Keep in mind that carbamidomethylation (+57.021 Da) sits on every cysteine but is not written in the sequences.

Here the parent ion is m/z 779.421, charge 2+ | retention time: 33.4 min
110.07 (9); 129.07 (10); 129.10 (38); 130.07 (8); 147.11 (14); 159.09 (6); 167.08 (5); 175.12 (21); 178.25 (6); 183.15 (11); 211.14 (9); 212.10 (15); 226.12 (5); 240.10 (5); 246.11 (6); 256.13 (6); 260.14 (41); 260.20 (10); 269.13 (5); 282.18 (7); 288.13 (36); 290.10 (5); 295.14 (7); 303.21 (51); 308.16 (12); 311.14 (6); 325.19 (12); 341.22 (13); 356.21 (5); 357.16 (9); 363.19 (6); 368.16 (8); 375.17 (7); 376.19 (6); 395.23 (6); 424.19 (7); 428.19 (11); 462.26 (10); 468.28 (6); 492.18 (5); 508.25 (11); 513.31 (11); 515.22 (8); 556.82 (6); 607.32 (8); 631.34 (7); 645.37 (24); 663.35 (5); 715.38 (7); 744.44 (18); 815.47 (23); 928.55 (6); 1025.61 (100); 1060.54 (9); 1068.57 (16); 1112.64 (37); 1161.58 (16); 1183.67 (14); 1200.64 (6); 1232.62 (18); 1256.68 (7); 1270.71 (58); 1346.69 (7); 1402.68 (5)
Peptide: TWSASPIAVGAVDKR - 99%
Elemental formula: C69H112N20O21 | Observed mass: 1556.827 Da | Order not fixed by the main ion series: T1-W2, G10-D13
Fragment matches: 129.07 -> int GA, 159.09 -> imm W, 175.12 -> y1, 183.15 -> int PI-CO, 211.14 -> int PI, 246.11 -> int SAS, 256.13 -> int ASP, 260.14 -> a2, 282.18 -> int PIA, 288.13 -> b2, 303.21 -> y2, 341.22 -> int IAVG, 357.16 -> b3-H2O, 375.17 -> b3, 428.19 -> b4-H2O, 513.31 -> y10^2, 515.22 -> b5-H2O, 556.82 -> y11^2, 645.37 -> y6, 744.44 -> y7, 815.47 -> y8, 928.55 -> y9, 1025.61 -> y10, 1112.64 -> y11, 1183.67 -> y12, 1270.71 -> y13

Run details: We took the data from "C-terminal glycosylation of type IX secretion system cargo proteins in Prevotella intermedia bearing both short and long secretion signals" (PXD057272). Origin (species): Prevotella intermedia ATCC 25611 = DSM 20706. Recorded for this sample: strain: ATCC 25611; medium: brain-heart infusion and tryptic soy broth with hemin, vitamin K and cysteine; time: 24 h growth. The enzyme used for digestion was trypsin. The instrument used was Orbitrap Fusion Lumos.